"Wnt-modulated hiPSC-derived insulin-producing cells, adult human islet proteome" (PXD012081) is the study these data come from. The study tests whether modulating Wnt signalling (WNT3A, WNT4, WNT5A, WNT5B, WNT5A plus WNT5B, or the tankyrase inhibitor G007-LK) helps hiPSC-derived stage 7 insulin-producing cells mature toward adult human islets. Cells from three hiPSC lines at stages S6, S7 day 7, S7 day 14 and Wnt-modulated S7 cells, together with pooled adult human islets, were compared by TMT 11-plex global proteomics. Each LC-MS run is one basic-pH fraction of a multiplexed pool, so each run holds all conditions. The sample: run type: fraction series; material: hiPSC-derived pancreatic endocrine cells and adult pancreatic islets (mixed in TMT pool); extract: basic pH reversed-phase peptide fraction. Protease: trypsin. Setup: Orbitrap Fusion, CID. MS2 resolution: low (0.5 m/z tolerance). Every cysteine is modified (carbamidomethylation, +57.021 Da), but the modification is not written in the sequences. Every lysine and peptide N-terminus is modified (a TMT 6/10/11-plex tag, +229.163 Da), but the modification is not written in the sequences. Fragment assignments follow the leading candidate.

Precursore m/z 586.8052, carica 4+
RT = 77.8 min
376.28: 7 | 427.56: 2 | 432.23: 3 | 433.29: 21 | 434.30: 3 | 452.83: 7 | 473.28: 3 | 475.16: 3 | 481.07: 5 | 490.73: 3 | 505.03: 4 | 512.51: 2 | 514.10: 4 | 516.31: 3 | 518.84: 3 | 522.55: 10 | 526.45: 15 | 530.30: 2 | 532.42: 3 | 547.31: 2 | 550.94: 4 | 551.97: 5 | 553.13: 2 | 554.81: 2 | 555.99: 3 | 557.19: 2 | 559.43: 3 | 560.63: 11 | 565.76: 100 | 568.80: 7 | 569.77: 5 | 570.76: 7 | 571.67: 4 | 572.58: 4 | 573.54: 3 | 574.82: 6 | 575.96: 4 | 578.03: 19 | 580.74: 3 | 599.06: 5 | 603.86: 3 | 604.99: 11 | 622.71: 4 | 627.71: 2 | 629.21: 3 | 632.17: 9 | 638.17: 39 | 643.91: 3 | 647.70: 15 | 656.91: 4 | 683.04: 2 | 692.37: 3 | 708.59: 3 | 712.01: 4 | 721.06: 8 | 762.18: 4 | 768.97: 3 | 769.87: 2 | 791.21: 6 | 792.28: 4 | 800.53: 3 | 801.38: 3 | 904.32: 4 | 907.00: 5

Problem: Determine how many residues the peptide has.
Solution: 15 residues long.

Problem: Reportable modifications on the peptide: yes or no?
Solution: Reportable modification: yes; oxidation on M7.

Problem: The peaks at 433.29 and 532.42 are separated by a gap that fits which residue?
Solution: Observed 99.13, residue mass 99.07, matched to valine (V).

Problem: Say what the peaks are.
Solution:
376.28 y1 +K
433.29 y2 +G
532.42 y3 +V
647.70 y8(2+)
721.06 y9(2+) +M[+15.9949]
547.31 b3 +ADM
526.45 b7(2+)
560.63 y6(2+) or b8-18(2+)
434.30 y2 13C

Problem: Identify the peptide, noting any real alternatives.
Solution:
1) ADMEDLM[+15.9949]SSKDDVGK (prob. 0.98)